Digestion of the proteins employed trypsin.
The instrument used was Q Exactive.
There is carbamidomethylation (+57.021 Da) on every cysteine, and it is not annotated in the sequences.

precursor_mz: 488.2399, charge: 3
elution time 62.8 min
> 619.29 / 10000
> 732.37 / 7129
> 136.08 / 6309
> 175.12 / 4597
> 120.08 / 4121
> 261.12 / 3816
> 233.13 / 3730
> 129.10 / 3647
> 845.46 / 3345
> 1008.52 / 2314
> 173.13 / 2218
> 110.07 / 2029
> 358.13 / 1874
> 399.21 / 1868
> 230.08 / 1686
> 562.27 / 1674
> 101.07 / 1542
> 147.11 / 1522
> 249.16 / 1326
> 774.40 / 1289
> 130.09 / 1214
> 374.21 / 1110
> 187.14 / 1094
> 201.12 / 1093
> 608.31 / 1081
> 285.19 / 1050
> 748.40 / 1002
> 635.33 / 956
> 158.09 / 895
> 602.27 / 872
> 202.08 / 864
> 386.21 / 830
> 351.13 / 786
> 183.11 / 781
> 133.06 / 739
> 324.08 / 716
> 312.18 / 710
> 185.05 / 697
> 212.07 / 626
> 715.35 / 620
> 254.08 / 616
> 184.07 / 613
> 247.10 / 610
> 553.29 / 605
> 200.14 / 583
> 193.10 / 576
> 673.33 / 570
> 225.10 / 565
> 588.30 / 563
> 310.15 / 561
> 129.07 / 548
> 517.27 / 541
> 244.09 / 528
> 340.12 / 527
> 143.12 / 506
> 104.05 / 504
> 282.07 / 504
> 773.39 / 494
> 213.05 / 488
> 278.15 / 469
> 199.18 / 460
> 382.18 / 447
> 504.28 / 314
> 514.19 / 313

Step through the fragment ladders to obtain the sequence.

The 3+ precursor ion, m/z 488.2399, has neutral mass 1461.698 Da.

y ladder, read from the C-terminal end, beginning with water plus a proton (19.018):
y1 175.12: +156.10 = R
y2 312.18: +137.06 = H
y3 399.21: +87.03 = S
y4 562.27: +163.06 = Y
y5 619.29: +57.02 = G
y6 732.37: +113.08 = L/I
y7 845.46: +113.09 = L/I
y8 1008.52: +163.06 = Y
Step from the last y ion to MH+: 454.19 = a gap of unknown composition

The b-ion series, read from the N-terminus, with a start of 1.007 (one proton):
b2 230.08: +229.07 = possibly D + N
b3 358.13: +128.05 = Q

Given the precursor mass, the b ion at 358.13 and the y ion at 1008.52 break bonds that are 97.06 apart: P

That gives {229.07}QPYLLGYSHR; these steps do not settle the rest. Read L as L or I.

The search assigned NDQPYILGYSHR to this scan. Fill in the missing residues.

229.07 = ND (calculated 229.070)
The peptide's calculated mass is 1461.700 Da.

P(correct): 99%
Identified fragments:
Imm-Q: 101.07
Imm-H: 110.07
Imm-Y: 136.08
y1-NH3: 158.09
y1: 175.12
a2: 202.08
b2-H2O: 212.07
b2-NH3: 213.05
int. SH: 225.10
b2: 230.08
int. PY-CO: 233.13
int. DQ: 244.09
int. PY: 261.12
y5 2+: 310.15
y2: 312.18
b3-H2O: 340.12
b3: 358.13
int. PYI: 374.21
y3-NH3: 382.18
y3: 399.21
y9 2+: 553.29
y4: 562.27
y5-NH3: 602.27
y10-H2O 2+: 608.31
y5: 619.29
y6-NH3: 715.35
y6: 732.37
y7: 845.46
y8: 1008.52